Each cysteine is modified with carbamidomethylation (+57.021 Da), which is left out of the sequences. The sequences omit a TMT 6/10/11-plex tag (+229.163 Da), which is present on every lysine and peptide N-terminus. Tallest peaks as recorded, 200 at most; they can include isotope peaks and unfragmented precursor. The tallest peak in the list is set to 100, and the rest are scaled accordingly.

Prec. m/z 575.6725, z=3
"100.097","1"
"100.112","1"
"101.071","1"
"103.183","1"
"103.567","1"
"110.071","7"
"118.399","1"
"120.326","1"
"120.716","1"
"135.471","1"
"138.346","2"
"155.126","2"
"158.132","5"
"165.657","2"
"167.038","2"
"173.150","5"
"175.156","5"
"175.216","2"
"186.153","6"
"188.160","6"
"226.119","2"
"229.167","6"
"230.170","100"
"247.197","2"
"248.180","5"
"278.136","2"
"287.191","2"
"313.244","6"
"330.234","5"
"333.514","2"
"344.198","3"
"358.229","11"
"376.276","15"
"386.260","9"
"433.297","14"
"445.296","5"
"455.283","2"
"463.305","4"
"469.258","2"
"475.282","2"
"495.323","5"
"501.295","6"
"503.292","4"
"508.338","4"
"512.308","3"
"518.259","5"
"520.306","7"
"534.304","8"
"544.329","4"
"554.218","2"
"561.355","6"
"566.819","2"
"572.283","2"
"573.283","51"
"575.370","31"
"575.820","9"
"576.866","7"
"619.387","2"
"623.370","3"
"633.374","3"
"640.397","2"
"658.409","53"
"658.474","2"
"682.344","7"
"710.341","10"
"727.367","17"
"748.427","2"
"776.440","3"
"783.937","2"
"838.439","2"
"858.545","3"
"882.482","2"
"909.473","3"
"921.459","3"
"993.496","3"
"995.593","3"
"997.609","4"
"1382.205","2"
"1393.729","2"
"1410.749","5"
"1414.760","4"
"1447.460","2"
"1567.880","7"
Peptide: GGGGDHKPQGK
Estimated probability: 0.99
Modifications: only the fixed ones | Chemical formula: C66[13C]12H128N19[15N]3O21 | Theoretical neutral mass: 1723.9938 Da | Error: +1.1 ppm | Intensity explained: 51% | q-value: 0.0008 | Protein: Nucleolin (NCL, P19338) | Protein positions: 695-705 | Protein's organism: Homo sapiens
Interpreted peaks: y1 at 376.276 | y2 at 433.297 | y3 at 561.355 | y4 at 658.409 | y5++ at 508.338 | b1 at 287.191 | b5 at 573.283 | b6 at 710.341 | b7++ at 534.304 | y3-NH3 at 544.329 | y4-H2O at 640.397 | a6 at 682.344 | imm. Q at 101.071 | imm. H at 110.071 | cleaved tag at 230.170

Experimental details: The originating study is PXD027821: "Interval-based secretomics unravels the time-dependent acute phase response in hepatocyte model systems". Species: Homo sapiens. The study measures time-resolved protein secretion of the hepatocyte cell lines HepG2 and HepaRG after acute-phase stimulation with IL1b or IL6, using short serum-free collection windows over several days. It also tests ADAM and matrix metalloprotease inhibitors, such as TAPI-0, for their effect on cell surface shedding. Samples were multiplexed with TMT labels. Secretomes dried, processed by SP3, digested with trypsin/LysC, TMT-labelled, pooled, high-pH reversed-phase fractionated into 8 fractions; nanoLC C18 50 cm, DDA on Q Exactive Plus or Orbitrap Fusion Lumos. The sample: material: secretome (cell culture supernatant). The digestion used trypsin.